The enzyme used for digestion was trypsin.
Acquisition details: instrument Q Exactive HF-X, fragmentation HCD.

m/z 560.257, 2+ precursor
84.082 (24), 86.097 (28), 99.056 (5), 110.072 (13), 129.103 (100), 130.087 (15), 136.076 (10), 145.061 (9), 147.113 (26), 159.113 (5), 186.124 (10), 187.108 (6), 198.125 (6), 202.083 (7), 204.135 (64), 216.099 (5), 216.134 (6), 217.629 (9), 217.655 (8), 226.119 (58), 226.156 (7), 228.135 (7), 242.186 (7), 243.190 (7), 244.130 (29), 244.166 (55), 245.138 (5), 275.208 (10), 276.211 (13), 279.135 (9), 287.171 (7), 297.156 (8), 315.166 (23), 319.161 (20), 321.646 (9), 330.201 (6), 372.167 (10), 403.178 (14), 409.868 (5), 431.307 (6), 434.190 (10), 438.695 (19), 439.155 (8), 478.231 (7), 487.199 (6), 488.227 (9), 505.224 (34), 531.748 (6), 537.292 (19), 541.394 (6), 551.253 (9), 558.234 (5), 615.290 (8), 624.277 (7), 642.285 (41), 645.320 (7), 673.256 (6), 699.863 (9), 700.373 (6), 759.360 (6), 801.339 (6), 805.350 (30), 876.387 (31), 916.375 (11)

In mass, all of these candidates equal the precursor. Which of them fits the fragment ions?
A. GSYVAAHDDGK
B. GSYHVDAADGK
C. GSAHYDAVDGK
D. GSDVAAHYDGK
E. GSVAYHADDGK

The peptide is GSVAYHADDGK (E). A count of matched b and y ions gives 13 for A, 9 for B, 11 for C, 9 for D and 19 for E.

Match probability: 99%
Peak identities:
| m/z | ion |
|---|---|
| 147.113 | y1 |
| 204.135 | y2 |
| 319.161 | y3 |
| 434.190 | y4 |
| 505.224 | y5 |
| 642.285 | y6 |
| 321.646 | y6++ |
| 805.350 | y7 |
| 403.178 | y7++ |
| 876.387 | y8 |
| 438.695 | y8++ |
| 488.227 | y9++ |
| 531.748 | y10++ |
| 145.061 | b2 |
| 244.130 | b3 |
| 315.166 | b4 |
| 478.231 | b5 |
| 615.290 | b6 |
| 916.375 | b9 |
| 129.103 | y1-H2O |
| 130.087 | y1-NH3 |
| 186.124 | y2-H2O |
| 187.108 | y2-NH3 |
| 624.277 | y6-H2O |
| 226.119 | b3-H2O |
| 297.156 | b4-H2O |
| 216.134 | a3 |
| 287.171 | a4 |
| 551.253 | precursor-H2O++ |
| 372.167 | internal AYH |
| 439.155 | internal HADD |
| 84.082 | immonium K-NH3 |
| 110.072 | immonium H |
| 136.076 | immonium Y |